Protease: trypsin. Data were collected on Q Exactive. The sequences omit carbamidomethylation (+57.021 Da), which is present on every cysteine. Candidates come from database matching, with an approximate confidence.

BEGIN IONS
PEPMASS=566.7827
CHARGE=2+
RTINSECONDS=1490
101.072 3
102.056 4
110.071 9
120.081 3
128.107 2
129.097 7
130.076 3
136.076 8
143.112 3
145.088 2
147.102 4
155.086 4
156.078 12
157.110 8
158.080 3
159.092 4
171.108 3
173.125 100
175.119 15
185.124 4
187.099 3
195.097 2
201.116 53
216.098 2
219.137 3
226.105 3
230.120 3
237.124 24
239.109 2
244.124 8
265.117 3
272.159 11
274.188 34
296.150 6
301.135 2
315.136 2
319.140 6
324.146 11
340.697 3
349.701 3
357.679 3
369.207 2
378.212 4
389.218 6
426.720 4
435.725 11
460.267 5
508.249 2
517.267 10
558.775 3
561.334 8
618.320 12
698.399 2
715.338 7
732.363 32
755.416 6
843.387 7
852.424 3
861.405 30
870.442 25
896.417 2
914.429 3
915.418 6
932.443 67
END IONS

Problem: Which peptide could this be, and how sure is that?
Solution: SLAENTQDVR
Est. probability: 0.99
Alternatives: none close

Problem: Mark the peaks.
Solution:
* 101.072 = immonium Q
* 102.056 = immonium E
* 157.110 = y1-H2O
* 175.119 = y1
* 216.098 = NT internal
* 272.159 = b3
* 274.188 = y2
* 357.679 = y6-H2O++
* 389.218 = y3
* 517.267 = y4
* 618.320 = y5
* 715.338 = y6-NH3
* 732.363 = y6
* 843.387 = y7-H2O
* 861.405 = y7
* 914.429 = y8-H2O
* 915.418 = y8-NH3
* 932.443 = y8

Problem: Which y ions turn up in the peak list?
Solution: y1, y2, y3, y4, y5, y6, y7 and y8.